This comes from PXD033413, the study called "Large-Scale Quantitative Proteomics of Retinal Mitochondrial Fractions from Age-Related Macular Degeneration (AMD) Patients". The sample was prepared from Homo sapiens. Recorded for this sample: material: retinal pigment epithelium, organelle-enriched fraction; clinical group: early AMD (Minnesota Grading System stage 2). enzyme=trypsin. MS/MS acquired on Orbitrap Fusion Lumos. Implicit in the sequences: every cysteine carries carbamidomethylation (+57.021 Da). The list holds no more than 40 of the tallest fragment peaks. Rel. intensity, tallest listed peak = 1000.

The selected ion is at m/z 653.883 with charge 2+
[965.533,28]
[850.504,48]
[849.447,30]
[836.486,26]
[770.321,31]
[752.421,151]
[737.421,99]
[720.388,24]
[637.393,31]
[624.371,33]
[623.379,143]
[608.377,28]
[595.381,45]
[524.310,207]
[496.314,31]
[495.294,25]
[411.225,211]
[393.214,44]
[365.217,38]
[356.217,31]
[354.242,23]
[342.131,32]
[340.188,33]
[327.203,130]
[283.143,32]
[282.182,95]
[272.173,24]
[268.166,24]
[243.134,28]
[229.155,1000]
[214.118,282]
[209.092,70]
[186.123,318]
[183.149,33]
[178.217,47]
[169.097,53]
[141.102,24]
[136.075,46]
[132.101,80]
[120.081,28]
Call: NVIPALELVEPI (99%)
Theoretical neutral mass: 1305.7544 Da
Bonds covered: 8 of 11
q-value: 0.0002
From protein: Prosaposin (PSAP, P07602)
Neutral mass: 1305.751 Da
Identified fragments: 132.101 y1, 141.102 int(PA-CO), 169.097 int(PA), 186.123 a2, 214.118 b2, 229.155 y2, 243.134 int(LE), 282.182 int(IPA), 327.203 b3, 340.188 y3-H2O, 356.217 int(LEL), 411.225 int(PALE), 495.294 b5, 524.310 int(PALEL), 608.377 b6, 623.379 int(PALELV), 720.388 b7-NH3, 737.421 b7, 850.504 b8